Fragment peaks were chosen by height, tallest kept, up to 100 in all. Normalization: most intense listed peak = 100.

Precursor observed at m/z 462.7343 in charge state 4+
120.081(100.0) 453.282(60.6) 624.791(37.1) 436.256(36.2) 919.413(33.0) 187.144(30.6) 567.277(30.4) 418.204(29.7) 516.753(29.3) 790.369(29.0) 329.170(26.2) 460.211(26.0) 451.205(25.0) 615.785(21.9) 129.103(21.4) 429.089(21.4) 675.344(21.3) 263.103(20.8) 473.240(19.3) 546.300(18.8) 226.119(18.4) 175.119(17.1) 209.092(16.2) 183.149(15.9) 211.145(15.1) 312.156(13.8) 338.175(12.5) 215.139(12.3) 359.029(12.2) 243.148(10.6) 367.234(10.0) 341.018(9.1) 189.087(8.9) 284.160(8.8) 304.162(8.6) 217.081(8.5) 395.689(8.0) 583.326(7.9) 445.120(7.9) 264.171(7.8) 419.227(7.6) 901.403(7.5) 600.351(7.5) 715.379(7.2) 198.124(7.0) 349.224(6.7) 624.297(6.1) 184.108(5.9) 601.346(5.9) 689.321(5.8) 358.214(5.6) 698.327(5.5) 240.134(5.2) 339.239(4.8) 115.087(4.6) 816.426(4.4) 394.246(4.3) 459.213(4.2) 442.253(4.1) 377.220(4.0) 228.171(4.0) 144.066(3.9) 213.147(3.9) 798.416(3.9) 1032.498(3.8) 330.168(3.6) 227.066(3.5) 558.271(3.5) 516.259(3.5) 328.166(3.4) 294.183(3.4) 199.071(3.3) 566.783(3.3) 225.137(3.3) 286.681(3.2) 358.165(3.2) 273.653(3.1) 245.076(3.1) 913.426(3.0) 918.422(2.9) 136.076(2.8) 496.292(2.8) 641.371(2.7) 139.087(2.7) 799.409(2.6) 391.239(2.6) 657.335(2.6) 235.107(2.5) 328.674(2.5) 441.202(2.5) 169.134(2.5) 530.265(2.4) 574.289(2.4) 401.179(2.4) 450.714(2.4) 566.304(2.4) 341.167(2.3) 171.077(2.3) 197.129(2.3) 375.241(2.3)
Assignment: NKPLFDTIQ[Deamidated]DEKNER
Estimated confidence: very strong
PTMs: deamidation on Q9
Chemical formula: C79H126N22O29
Theoretical neutral mass: 1846.9061 Da
Precursor error: +1.1 ppm
Intensity explained: 76%
Protein's organism: Homo sapiens
Residues whose order the peaks leave open: N1-K2, P3-L4
What each peak is:
| m/z | ion |
|---|---|
| 175.119 | y1 +R |
| 304.162 | y2 +E |
| 418.204 | y3 +N |
| 546.300 | y4 +K |
| 273.653 | y4 2+ |
| 675.344 | y5 +E |
| 338.175 | y5 2+ |
| 790.369 | y6 +D |
| 395.689 | y6 2+ |
| 919.413 | y7 +Q[Deamidated] |
| 460.211 | y7 2+ |
| 1032.498 | y8 +I |
| 516.753 | y8 2+ |
| 567.277 | y9 2+ +T |
| 624.791 | y10 2+ +D |
| 698.327 | y11 2+ +F |
| 243.148 | b2 +NK |
| 453.282 | b4 +PL |
| 600.351 | b5 +F |
| 715.379 | b6 +D |
| 816.426 | b7 +T |
| 401.179 | y3-NH3 |
| 657.335 | y5-H2O |
| 329.170 | y5-H2O 2+ |
| 901.403 | y7-H2O |
| 451.205 | y7-H2O 2+ |
| 558.271 | y9-H2O 2+ |
| 615.785 | y10-H2O 2+ |
| 689.321 | y11-H2O 2+ |
| 225.137 | b2-H2O |
| 226.119 | b2-NH3 |
| 436.256 | b4-NH3 |
| 583.326 | b5-NH3 |
| 798.416 | b7-H2O |
| 183.149 | int PL-CO |
| 187.144 | int TI-CO |
| 189.087 | int DT-CO |
| 197.129 | int TI-H2O |
| 199.071 | int DT-H2O |
| 211.145 | int PL |
| 215.139 | int TI |
| 217.081 | int DT |
| 235.107 | int FD-CO |
| 245.076 | int Q[Deamidated]D |
| 263.103 | int FD |
| 312.156 | int DTI-H2O |
| 330.168 | int DTI |
| 339.239 | int KPL |
| 358.214 | int PLF |
| 473.240 | int PLFD |
| 574.289 | int PLFDT |
| 120.081 | Imm-F |

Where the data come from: This one is from Homo sapiens. Proteins were cut into peptides with trypsin. Fragmentation type: HCD.